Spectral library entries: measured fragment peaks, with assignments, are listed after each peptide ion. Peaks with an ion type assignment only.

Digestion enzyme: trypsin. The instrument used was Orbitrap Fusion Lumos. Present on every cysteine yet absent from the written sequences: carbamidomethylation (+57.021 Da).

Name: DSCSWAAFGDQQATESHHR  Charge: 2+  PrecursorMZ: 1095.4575
133.043 [173] [immonium C(cam)]
159.090 [90] [immonium W]
175.119 [361] [y(1)]
203.066 [184] [b(2)]
248.069 [106] [internal-SC]
274.121 [138] [internal-SW]
312.178 [279] [y(2)]
335.099 [86] [a(3)]
345.086 [208] [b(3)-H2O]
345.158 [84] [internal-SWA]
363.097 [227] [b(3)]
432.117 [132] [b(4)-H2O]
450.129 [156] [b(4)]
536.270 [512] [y(4)]
618.197 [211] [b(5)-H2O]
665.309 [146] [y(5)]
689.235 [236] [b(6)-H2O]
707.243 [112] [b(6)]
742.346 [91] [y(13)++]
766.360 [271] [y(6)]
837.398 [348] [y(7)]
965.460 [237] [y(8)]
1076.479 [287] [y(9)-NH3]
1093.517 [847] [y(9)]
1208.533 [118] [y(10)]
1248.547 [104] [y(11)-NH3]
1265.557 [999] [y(11)]
1395.623 [100] [y(12)-NH3]
1412.614 [610] [y(12)]
1483.663 [960] [y(13)]
1554.695 [534] [y(14)]
Reliability: 0.99